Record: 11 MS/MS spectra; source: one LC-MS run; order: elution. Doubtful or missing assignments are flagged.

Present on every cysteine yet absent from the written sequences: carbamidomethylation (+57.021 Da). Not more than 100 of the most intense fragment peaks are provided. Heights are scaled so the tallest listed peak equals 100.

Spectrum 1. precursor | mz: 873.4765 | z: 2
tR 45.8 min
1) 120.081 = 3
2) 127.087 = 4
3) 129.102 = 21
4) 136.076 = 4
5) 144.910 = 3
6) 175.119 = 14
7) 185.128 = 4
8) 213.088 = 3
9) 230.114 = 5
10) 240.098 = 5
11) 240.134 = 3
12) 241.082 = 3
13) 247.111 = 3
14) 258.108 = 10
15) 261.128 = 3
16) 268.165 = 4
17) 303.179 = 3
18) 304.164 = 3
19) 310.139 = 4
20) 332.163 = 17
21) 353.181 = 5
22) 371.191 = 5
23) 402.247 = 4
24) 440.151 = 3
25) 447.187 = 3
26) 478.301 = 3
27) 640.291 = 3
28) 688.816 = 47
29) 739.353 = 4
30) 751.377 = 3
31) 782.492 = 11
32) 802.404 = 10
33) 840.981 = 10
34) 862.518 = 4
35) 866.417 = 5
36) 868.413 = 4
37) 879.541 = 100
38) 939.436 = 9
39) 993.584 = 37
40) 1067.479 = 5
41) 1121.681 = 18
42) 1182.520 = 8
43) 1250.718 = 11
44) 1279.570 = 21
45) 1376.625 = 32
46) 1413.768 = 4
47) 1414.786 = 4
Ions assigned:
ion	m/z
y8	879.541
y9	993.584
y10	1121.681
b3	332.163
y1	175.119
y11	1250.718
y7	782.492
prec-CH4SO²⁺	840.981
b7-CH4SO	802.404
b7	866.417
y8-NH3	862.518
y12	1413.768
y3	402.247
b2	185.128
b3-CH4SO	268.165
immonium Y	136.076
int M[+15.9949]YE	440.151
int PPLAV	478.301
int LM[+15.9949]	261.128
a3	304.164
y2	303.179
Possible identities:
- ALM[+15.9949]YEKNPPLAVVQR via the M+1 peak | almost certain
Calculated monoisotopic mass: 1743.9342 Da
Explained intensity: 55%
Bonds covered: 10 of 14

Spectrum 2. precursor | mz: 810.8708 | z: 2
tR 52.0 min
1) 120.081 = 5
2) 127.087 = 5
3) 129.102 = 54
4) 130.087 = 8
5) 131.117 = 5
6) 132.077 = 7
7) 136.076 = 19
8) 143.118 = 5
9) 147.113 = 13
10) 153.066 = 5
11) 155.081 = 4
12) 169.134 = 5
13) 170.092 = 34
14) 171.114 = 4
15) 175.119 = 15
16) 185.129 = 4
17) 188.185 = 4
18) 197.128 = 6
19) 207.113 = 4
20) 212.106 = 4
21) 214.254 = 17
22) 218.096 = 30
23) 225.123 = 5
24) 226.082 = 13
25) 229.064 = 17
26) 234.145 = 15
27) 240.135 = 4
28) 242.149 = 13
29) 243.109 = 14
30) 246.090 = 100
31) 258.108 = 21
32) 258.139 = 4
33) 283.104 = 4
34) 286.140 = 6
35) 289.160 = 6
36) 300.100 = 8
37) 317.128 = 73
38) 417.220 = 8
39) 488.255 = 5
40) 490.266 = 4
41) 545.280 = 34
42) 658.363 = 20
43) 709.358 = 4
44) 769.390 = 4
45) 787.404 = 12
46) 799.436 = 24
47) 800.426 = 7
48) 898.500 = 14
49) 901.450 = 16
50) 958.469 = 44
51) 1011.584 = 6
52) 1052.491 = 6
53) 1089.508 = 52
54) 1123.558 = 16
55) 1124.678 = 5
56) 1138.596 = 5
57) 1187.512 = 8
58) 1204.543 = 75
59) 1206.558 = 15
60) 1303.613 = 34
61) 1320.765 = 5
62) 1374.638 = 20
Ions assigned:
ion	m/z
b2	246.090
y11	1204.543
b3	317.128
y10	1089.508
y9	958.469
y5	545.280
y12	1303.613
a2	218.096
y6	658.363
y13	1374.638
b2-NH3	229.064
y8	901.450
y1	175.119
int QN	243.109
int LGA	242.149
y7	787.404
b3-NH3	300.100
y11-NH3	1187.512
y3	417.220
int AVD	286.140
y2	289.160
int AV-CO	143.118
y4	488.255
y7-H2O	769.390
int AV	171.114
Possible identities:
- NMAVDMGNELGAQNR via the M+1 peak | almost certain
Calculated monoisotopic mass: 1618.7192 Da
Explained intensity: 62%
Bonds covered: 13 of 14

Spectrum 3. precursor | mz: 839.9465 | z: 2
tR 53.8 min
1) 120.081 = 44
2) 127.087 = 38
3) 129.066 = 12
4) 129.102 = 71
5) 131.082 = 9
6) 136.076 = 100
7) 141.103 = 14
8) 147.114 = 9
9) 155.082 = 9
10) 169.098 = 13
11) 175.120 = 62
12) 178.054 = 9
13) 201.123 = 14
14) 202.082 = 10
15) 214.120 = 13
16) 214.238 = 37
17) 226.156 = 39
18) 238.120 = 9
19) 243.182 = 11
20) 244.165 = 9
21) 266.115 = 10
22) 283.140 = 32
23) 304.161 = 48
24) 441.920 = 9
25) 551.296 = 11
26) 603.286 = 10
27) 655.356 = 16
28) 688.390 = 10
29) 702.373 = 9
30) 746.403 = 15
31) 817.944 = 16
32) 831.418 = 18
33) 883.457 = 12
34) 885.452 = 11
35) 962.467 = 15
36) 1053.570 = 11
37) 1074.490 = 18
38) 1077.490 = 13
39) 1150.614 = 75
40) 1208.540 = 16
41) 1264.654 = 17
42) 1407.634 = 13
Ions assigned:
ion	m/z
y10	1150.614
y1	175.120
y2	304.161
b3-H2O	283.140
y11	1264.654
y5	655.356
b2	214.120
y7	883.457
y9	1053.570
Possible identities:
- VNSINPGIIDTHLER via the M+1 peak | highly likely
Calculated monoisotopic mass: 1676.8846 Da
Explained intensity: 30%
Bonds covered: 8 of 14

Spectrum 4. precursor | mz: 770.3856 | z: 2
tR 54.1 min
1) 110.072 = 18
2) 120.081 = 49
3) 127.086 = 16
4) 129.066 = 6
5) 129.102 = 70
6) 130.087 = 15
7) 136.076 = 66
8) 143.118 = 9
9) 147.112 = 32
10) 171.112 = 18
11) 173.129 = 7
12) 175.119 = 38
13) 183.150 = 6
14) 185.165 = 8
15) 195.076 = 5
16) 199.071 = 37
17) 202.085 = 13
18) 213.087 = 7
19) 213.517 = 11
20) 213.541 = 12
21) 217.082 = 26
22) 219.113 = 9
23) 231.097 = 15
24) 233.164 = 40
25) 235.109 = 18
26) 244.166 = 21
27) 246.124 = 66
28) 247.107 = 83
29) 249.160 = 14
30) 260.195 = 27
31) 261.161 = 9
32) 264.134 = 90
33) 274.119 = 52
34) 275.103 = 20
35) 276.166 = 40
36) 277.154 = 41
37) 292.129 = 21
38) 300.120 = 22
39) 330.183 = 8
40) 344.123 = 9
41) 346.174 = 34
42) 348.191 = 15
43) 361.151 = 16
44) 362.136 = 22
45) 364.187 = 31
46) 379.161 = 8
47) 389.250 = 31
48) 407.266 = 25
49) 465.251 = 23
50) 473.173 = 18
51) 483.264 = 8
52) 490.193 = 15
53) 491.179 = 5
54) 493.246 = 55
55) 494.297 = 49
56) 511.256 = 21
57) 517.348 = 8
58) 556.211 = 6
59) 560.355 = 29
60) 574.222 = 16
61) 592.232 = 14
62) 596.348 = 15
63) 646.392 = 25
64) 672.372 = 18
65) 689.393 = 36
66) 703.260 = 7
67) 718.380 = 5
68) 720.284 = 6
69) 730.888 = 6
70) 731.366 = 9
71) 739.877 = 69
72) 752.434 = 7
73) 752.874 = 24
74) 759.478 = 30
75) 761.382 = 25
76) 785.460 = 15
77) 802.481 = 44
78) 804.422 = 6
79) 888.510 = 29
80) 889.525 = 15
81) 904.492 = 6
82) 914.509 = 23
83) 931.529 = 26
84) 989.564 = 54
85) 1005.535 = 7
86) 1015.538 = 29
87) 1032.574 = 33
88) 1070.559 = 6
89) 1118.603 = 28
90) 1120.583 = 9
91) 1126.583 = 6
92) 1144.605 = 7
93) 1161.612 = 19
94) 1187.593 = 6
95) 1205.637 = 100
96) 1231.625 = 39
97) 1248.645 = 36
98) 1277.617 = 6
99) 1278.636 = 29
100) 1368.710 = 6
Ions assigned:
ion	m/z
a2	264.134
immonium Y	136.076
b2-H2O	274.119
y6	802.481
y2	276.166
y10-NH3	1231.625
y1	175.119
y5	689.393
y10	1248.645
y8	1032.574
y3	389.250
y4	560.355
y8-NH3	1015.538
y7	931.529
prec-H2O²⁺	761.382
y7-NH3	914.509
b3-NH3	362.136
b2	292.129
b2-NH3	275.103
y9	1161.612
y5-NH3	672.372
b3-H2O	361.151
y6-NH3	785.460
b4-H2O	490.193
b5-NH3	592.232
b3	379.161
b6-H2O	720.284
b4-NH3	491.179
Possible identities:
- QYSETELEK[+43.0058]ITR | highly likely
Calculated monoisotopic mass: 1538.7577 Da
Error: -0.7 ppm
Explained intensity: 34%
Bonds covered: 10 of 11

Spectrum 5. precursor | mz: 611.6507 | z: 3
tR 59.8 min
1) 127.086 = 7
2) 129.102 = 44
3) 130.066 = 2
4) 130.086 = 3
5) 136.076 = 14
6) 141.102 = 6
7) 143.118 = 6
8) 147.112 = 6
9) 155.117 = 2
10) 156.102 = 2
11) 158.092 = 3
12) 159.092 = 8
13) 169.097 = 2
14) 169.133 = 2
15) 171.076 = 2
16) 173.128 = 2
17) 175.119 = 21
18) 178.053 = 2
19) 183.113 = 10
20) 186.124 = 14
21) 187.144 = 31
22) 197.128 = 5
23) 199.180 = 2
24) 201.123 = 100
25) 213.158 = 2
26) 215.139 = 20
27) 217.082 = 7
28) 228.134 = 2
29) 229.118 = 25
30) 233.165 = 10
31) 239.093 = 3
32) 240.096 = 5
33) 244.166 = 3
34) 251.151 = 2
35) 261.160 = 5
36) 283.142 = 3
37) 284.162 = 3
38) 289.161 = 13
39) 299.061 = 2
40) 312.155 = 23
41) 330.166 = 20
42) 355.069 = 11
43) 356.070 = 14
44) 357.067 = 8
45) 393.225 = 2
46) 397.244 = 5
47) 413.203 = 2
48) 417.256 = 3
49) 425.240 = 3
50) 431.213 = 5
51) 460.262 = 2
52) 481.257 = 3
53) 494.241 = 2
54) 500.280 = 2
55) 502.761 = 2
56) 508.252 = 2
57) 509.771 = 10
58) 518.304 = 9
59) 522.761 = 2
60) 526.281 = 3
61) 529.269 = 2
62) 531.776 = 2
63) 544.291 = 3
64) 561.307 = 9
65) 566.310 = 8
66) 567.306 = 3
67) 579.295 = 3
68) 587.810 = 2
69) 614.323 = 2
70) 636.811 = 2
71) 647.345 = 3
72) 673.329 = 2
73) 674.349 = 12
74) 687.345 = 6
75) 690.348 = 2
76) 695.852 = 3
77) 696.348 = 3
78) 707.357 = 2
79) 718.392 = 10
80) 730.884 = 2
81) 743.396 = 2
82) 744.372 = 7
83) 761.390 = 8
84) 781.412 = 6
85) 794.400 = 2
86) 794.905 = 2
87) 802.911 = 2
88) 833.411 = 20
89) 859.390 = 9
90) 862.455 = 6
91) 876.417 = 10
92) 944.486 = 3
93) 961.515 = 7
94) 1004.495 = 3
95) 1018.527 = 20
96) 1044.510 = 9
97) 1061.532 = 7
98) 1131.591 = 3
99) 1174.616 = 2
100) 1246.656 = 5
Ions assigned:
ion	m/z
a2	201.123
int LT-CO	187.144
b2	229.118
b3-H2O	312.155
y1	175.119
b3	330.166
int LT	215.139
int GK	186.124
y3	289.161
y8	876.417
y10-NH3	1044.510
y5	561.307
y8-NH3	859.390
y7	761.390
y10	1061.532
y7-NH3	744.372
int TD	217.082
b13²⁺	687.345
int TLTD	431.213
int LT-H2O	197.128
y13²⁺+i	696.348
y13²⁺	695.852
b5	544.291
y1-NH3	158.092
b5-H2O	526.281
y9	1004.495
y11-NH3²⁺	579.295
b4-H2O	425.240
y15²⁺	802.911
y10-NH3²⁺	522.761
y11²⁺	587.810
y15-NH3²⁺+i	794.905
y14-H2O²⁺	743.396
b12²⁺	636.811
y6	690.348
y15-NH3²⁺	794.400
y4	460.262
y11	1174.616
y6-NH3	673.329
y9-NH3²⁺	494.241
y9²⁺	502.761
Possible identities:
- DLTLTDIGKDAETK[+43.0058]GGR | more likely than not

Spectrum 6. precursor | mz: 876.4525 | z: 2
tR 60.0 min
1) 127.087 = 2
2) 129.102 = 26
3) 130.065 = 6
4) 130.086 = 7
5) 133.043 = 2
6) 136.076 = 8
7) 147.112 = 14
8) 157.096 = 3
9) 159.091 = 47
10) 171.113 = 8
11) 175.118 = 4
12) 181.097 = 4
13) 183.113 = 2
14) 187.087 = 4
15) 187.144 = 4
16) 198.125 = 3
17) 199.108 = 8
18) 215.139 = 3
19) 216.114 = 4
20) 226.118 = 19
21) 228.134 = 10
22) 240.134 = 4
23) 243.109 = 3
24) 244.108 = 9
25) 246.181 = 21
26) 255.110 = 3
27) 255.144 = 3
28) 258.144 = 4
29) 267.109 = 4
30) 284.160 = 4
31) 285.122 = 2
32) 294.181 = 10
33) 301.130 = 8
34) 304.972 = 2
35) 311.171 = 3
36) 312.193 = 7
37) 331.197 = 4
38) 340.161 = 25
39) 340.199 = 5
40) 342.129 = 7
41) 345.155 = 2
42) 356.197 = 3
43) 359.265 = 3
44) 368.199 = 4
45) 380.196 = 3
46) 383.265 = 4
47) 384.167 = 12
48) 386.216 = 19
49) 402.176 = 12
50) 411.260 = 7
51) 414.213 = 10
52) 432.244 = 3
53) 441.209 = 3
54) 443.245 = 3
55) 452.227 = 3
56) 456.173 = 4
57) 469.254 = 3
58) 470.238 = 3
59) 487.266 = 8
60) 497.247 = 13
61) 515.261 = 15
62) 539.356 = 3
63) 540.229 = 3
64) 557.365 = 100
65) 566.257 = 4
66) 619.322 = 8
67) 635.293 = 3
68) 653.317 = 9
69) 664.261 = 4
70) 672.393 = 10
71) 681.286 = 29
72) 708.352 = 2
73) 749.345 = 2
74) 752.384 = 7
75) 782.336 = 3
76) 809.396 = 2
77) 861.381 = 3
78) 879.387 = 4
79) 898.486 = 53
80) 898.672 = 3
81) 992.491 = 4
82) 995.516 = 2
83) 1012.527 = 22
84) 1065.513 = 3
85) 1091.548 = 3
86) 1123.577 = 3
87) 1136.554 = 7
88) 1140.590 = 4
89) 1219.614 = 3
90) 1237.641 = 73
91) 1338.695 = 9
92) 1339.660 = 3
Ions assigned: no assignments
Possible identities: no confident match

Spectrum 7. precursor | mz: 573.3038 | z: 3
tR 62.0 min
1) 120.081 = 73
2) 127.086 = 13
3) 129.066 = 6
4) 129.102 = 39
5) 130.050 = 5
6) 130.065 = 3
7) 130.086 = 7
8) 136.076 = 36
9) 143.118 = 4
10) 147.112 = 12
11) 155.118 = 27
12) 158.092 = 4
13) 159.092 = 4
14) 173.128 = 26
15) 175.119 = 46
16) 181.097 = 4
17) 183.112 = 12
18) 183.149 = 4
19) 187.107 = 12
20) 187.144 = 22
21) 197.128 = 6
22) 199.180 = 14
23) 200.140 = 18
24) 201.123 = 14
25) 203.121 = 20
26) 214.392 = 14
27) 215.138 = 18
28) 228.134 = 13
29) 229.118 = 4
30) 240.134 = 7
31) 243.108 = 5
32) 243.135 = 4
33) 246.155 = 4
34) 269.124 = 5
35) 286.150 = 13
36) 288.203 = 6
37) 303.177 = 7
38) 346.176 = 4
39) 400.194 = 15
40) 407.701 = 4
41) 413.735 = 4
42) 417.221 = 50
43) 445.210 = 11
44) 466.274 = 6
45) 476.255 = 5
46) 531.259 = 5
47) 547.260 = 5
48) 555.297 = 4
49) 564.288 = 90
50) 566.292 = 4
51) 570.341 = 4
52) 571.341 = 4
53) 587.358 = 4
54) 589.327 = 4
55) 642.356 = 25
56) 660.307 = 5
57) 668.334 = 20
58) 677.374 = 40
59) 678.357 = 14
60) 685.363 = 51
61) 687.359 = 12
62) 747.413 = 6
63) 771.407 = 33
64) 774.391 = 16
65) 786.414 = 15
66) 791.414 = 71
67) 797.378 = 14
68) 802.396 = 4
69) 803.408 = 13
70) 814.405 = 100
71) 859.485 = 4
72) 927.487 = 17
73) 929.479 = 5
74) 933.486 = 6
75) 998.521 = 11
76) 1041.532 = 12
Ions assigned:
ion	m/z
b6	814.405
y4	564.288
immonium F	120.081
y6	791.414
b5	685.363
y3	417.221
y1	175.119
y5	677.374
b5-NH3	668.334
int IN-CO	200.140
int LE-CO	215.138
b7	927.487
y6-NH3	774.391
a6	786.414
y3-NH3	400.194
b6-NH3	797.378
int IN	228.134
y2-NH3	286.150
b8	1041.532
y2	303.177
y4-NH3	547.260
int NQ	243.108
b4	570.341
y1-NH3	158.092
int LE	243.135
Possible identities:
- K[+43.0058]RLEDEINLFNQR | highly likely
Calculated monoisotopic mass: 1716.8907 Da
Error: -0.7 ppm
Explained intensity: 58%
Bonds covered: 9 of 12

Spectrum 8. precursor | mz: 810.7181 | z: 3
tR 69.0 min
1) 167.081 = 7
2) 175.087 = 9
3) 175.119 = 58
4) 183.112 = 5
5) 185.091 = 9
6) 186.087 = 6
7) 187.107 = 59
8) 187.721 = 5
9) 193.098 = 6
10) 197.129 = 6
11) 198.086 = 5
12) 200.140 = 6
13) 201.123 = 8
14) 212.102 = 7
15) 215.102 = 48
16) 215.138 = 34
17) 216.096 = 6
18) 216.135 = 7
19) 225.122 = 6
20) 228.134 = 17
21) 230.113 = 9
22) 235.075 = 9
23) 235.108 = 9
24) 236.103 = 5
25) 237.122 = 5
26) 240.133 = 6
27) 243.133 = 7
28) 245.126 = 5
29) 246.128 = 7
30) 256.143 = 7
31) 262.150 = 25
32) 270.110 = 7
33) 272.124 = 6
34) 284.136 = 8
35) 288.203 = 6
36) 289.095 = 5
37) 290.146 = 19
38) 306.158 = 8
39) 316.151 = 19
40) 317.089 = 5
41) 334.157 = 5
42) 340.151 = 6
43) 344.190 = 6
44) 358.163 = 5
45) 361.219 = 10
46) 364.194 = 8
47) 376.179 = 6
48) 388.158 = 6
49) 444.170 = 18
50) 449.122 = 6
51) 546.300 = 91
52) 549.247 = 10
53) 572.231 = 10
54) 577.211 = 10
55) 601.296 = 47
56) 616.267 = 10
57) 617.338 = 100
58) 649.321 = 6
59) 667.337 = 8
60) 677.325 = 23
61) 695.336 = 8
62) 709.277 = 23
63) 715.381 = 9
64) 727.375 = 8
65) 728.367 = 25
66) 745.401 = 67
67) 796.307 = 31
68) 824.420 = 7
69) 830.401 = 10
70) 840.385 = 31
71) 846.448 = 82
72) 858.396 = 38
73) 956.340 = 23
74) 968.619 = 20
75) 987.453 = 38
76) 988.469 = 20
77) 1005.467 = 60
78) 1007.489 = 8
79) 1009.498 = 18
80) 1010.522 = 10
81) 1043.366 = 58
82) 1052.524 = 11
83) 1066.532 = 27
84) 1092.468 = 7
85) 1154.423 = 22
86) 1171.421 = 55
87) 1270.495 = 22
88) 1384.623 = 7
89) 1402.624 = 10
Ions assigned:
ion	m/z
y6	617.338
y5	546.300
y8	846.448
y7	745.401
b8	1005.467
int VS	187.107
y1	175.119
b7	858.396
b8-H2O	987.453
a2	215.138
b7-H2O	840.385
y10	1066.532
y7-NH3	728.367
y2	262.150
b6-H2O	677.325
int DLS	316.151
y9	1009.498
int QV	228.134
y3	361.219
a7	830.401
b13-H2O	1402.624
int PS	185.091
int TQ	230.113
y7-H2O²⁺	364.194
a6	667.337
b6	695.336
y7-H2O	727.375
int LS	201.123
int TQ-H2O	212.102
b2	243.133
int PS-H2O	167.081
int QV-CO	200.140
b3-H2O	340.151
int PSS	272.124
b2-H2O	225.122
y3-NH3	344.190
int GQ	186.087
int SHY	388.158
y2-NH3	245.126
int LS-H2O	183.112
b3	358.163
Possible identities:
- EIDLSHYFPSSSGYTQAGQVSR via the M+1 peak | almost certain
Calculated monoisotopic mass: 2428.1295 Da
Explained intensity: 60%
Bonds covered: 14 of 21

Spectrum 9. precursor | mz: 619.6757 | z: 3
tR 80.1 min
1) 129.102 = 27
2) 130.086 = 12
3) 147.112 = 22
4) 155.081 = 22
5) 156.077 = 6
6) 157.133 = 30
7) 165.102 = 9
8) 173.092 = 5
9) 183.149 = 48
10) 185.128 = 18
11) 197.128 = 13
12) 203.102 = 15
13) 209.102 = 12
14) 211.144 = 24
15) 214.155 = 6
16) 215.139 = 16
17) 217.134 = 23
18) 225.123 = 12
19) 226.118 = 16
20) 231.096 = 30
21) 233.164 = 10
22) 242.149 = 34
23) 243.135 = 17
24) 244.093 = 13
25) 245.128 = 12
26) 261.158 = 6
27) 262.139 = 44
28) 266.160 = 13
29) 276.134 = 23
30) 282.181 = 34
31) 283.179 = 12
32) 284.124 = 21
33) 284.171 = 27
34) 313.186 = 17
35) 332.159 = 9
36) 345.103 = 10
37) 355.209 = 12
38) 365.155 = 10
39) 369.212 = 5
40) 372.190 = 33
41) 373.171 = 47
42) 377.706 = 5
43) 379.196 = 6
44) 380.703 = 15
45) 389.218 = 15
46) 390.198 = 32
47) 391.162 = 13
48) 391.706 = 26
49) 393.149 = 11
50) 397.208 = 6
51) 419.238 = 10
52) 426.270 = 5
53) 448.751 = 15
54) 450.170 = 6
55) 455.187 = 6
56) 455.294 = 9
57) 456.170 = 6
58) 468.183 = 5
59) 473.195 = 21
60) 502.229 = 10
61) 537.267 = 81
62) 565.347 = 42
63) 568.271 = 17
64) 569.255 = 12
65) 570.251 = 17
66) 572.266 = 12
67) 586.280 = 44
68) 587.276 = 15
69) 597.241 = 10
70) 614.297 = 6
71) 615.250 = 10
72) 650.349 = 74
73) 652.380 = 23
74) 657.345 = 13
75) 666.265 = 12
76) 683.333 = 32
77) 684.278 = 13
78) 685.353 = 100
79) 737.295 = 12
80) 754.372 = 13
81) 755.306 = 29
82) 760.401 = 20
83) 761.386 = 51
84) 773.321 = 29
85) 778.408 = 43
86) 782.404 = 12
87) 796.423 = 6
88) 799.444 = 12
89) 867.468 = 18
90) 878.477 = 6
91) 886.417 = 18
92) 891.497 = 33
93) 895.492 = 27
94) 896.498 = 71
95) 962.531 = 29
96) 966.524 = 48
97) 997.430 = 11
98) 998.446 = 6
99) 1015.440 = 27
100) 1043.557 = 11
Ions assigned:
ion	m/z
b6	685.353
y4	537.267
y5	650.349
y6-NH3	761.386
int PI-CO	183.149
b9	966.524
y3-NH3	373.171
b5	586.280
y2	262.139
y6	778.408
int IQ	242.149
int PIA	282.181
y7	891.497
y3-H2O	372.190
y3	390.198
int IA-CO	157.133
y8	962.531
b8	895.492
y1-H2O	129.102
b7²⁺	391.706
int PI	211.144
int FQ	276.134
y1	147.112
b4	473.195
y6-H2O	760.401
int IA	185.128
int AIQ	313.186
b5-H2O	568.271
int QLF	389.218
y6-H2O²⁺	380.703
int QD	244.093
int FQD	391.162
int VP	197.128
b7	782.404
b5-NH3	569.255
y1-NH3	130.086
b3	345.103
int LF-CO	233.164
int NKIV	455.294
b4-NH3	456.170
int IQ-CO	214.155
int LF	261.158
b4-H2O	455.187
int IAIQ	426.270
Possible identities:
- N[+0.9840]DNKIVPIAIQLFQDK | more likely than not
- NDN[+0.9840]KIVPIAIQLFQDK | less likely

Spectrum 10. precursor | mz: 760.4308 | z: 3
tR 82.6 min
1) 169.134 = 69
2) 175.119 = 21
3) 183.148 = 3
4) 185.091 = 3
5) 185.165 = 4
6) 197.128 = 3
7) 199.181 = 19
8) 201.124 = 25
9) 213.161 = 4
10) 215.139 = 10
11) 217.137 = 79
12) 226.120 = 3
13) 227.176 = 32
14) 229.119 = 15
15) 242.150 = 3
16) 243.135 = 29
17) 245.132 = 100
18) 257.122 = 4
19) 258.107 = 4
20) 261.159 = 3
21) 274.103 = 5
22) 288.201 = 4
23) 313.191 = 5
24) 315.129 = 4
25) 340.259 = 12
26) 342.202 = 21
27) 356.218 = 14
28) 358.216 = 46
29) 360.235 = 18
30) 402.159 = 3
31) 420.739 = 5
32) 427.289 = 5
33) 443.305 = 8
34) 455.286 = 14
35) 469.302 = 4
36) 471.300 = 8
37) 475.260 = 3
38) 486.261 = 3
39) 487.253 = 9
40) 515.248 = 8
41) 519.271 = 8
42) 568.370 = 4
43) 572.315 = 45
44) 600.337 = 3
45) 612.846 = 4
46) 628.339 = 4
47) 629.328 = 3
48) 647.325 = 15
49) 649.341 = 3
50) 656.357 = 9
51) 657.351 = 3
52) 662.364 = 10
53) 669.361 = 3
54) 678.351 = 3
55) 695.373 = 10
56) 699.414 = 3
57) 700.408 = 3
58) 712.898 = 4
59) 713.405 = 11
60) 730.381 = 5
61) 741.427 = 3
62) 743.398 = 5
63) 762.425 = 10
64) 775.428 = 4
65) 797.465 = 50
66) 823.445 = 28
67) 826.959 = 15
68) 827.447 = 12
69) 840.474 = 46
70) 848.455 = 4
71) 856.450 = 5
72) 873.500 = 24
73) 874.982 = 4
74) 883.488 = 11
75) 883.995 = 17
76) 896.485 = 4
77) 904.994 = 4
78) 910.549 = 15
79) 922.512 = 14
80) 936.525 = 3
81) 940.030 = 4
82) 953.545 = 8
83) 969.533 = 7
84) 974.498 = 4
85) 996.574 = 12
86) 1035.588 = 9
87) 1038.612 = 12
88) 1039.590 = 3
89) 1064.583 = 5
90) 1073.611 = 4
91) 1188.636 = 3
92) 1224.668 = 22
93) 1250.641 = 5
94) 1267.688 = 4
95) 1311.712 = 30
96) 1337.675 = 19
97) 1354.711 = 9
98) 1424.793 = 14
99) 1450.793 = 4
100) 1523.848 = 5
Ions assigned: no assignments
Possible identities: not identified

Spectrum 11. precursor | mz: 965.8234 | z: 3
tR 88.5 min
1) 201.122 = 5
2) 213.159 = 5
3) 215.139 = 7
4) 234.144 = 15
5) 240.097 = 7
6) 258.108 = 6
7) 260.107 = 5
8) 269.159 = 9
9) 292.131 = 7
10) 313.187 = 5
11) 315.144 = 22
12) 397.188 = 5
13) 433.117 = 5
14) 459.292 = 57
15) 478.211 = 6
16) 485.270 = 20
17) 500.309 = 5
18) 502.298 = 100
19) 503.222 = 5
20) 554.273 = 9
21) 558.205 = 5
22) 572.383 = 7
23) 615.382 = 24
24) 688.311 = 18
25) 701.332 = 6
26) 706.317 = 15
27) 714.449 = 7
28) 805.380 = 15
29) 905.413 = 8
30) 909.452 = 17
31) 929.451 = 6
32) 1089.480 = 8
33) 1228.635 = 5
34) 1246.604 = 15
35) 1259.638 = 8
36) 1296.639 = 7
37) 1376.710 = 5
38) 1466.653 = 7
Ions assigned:
ion	m/z
y4	502.298
y5	615.382
int WQ	315.144
y4-NH3	485.270
b5-H2O	688.311
b5	706.317
b6	805.380
y2	234.144
b10	1246.604
int PK[+43.0058]	269.159
y11	1259.638
int QY	292.131
int EQ-H2O	240.097
y6	714.449
int EQ	258.108
a2	201.122
b3-H2O	397.188
int VL	213.159
int DDDS	433.117
Possible identities:
- EVWQYVLEQAGFSVDDDSLVIPK[+43.0058]SK | about even

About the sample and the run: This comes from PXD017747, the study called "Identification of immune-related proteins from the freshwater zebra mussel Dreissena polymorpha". The sample is from Dreissena polymorpha. The proteins underwent trypsin digestion. The experiment used Q Exactive HF as its mass spectrometer.